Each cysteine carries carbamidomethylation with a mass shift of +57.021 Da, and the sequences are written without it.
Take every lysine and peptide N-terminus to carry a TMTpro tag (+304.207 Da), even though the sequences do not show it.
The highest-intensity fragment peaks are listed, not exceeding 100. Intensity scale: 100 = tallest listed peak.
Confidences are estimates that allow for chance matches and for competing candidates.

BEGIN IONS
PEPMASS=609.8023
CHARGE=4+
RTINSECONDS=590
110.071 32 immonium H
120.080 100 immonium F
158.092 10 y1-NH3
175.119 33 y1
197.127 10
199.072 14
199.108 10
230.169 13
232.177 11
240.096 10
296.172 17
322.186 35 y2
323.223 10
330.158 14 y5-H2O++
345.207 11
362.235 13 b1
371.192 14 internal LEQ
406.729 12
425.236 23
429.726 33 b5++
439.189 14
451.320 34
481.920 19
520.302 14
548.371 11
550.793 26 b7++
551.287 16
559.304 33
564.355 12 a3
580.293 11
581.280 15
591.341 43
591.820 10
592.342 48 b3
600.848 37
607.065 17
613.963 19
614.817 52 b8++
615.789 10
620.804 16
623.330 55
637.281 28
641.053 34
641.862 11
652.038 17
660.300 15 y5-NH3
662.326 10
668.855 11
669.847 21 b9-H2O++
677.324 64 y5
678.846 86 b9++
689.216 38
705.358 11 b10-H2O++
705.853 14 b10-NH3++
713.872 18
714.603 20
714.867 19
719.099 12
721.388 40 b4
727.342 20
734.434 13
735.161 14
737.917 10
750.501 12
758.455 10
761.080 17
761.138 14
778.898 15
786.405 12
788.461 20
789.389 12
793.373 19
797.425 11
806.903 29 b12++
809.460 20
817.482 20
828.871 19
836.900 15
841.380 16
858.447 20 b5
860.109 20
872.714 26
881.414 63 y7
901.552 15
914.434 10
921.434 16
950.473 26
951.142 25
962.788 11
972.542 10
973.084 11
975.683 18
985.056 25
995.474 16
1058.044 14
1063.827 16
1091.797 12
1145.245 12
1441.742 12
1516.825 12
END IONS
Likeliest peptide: GVMEHLEQQAQGFPEEFR
P(correct): 99%
Runners-up: none
Modifications: only the fixed ones
Molecular formula: C101[13C]7H163N27[15N]2O33S
Error: -2.6 ppm
Explained intensity: 37%
Bond coverage: 12 of 17
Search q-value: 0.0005
Source protein: Spectrin beta chain, erythrocytic (SPTB, P11277)
Position in protein: 797-814
Protein's organism: Homo sapiens
Stretches of unproven order: V2-M3, L6-E7, A10-Q11, P14-E16

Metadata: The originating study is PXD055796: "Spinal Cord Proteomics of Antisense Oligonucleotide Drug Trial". Organism of origin: Homo sapiens. The sample: run type: fraction series; material: spinal cord tissue; extract: high-pH reversed-phase peptide fraction; fraction: 60. Proteolysis: trypsin. Setup: Orbitrap Astral, HCD.